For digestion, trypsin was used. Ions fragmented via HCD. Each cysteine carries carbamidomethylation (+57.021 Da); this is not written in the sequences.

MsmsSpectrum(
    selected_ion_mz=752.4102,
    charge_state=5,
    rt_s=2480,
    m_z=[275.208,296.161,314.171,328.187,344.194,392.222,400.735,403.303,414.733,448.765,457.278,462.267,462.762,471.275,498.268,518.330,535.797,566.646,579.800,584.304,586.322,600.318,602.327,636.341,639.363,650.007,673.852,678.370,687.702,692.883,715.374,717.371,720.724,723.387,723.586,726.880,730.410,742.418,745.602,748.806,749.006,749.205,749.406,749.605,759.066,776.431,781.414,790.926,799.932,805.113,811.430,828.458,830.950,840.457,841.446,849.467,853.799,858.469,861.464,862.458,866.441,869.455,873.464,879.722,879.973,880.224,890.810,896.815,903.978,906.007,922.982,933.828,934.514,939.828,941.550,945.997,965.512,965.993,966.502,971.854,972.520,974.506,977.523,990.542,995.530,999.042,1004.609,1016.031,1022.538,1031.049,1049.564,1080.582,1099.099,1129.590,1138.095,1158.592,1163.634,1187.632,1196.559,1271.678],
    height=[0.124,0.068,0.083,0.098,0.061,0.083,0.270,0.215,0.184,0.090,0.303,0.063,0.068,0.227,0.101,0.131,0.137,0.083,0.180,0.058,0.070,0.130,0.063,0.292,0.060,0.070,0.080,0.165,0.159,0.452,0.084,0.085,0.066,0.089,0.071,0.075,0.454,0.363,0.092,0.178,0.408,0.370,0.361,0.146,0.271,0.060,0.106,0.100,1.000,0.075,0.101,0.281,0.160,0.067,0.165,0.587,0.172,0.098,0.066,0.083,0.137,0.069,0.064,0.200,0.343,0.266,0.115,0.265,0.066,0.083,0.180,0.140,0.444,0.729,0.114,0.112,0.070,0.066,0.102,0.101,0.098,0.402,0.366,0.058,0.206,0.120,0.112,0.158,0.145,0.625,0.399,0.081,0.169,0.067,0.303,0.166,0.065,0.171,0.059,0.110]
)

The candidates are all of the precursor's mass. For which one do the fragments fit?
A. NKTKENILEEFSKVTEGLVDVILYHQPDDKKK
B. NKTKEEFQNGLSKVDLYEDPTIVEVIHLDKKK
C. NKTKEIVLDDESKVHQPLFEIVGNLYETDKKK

A, which is NKTKENILEEFSKVTEGLVDVILYHQPDDKKK. b and y ions matched to peaks: 47 for A, 4 for B and 4 for C.

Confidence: near certain
What each peak is: y2 at 275.208, internal-VDV at 314.171, internal-LVD at 328.187, b3 at 344.194, y3 at 403.303, b7^2 at 414.733, b8-H2O^2 at 462.267, b8-NH3^2 at 462.762, b8^2 at 471.275, y8^2 at 498.268, y4 at 518.330, b9^2 at 535.797, y14^3 at 566.646, y9^2 at 579.800, b5-NH3 at 584.304, b10^2 at 600.318, y10^2 at 636.341, b17^3 at 650.007, b11^2 at 673.852, b18^3 at 687.702, y11^2 at 692.883, b6 at 715.374, b12^2 at 717.371, b19^3 at 720.724, y6 at 730.410, y12^2 at 742.418, precursor-H2O^5 at 748.806, precursor-NH3^5 at 749.006, precursor-NH3^5 13C at 749.205, precursor-NH3^5 13C2 at 749.406, precursor-NH3^5 13C3 at 749.605, b20^3 at 759.066, b13^2 at 781.414, y13-H2O^2 at 790.926, y13^2 at 799.932, b7-NH3 at 811.430, b7 at 828.458, b14^2 at 830.950, y7-H2O at 840.457, y7-NH3 at 841.446, y14^2 at 849.467, y22^3 at 853.799, y7 at 858.469, y23^3 at 896.815, y15^2 at 906.007, y16^2 at 934.514, y24^3 at 939.828, b8 at 941.550, b16^2 at 945.997, b17-NH3^2 at 965.993, b17-NH3^2 13C at 966.502, b17^2 at 974.506, y25^3 at 977.523, y8 at 995.530, y17^2 at 999.042, b18-NH3^2 at 1022.538, b18^2 at 1031.049, y18^2 at 1049.564, b19^2 at 1080.582, y19^2 at 1099.099, b20-NH3^2 at 1129.590, b20^2 at 1138.095, y9 at 1158.592, b21^2 at 1187.632, y10 at 1271.678